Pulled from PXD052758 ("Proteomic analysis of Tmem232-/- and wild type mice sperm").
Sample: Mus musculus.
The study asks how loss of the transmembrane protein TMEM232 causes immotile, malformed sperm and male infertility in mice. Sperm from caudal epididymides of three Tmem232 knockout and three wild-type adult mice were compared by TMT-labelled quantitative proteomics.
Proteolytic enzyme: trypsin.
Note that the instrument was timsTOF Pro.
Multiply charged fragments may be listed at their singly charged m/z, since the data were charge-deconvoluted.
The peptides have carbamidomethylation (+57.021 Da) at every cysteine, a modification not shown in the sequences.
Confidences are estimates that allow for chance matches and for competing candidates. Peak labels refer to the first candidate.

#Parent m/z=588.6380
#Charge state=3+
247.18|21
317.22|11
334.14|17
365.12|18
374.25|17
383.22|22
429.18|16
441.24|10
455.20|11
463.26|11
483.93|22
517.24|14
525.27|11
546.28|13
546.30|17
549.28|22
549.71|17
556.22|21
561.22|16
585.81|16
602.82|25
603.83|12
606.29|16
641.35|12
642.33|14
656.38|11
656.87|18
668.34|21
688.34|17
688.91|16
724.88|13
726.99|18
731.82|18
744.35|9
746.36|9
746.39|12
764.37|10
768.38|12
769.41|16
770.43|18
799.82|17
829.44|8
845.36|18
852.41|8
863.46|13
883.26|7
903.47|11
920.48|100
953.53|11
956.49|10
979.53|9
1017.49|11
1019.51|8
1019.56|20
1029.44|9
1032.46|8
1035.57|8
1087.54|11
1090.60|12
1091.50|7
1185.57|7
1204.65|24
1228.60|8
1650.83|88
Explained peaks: 602.82 y11++, 668.34 y12++, 724.88 y13++, 863.46 y7, 903.47 y8-NH3, 920.48 y8, 1019.56 y9, 1090.60 y10, 1204.65 y11, 1650.83 y15
Best match: IDSLMNAVGCLKSEVK (confidence 99%)
PTMs: only the fixed ones
Formula: C74H130N20O25S2
Observed mass: 1762.892 Da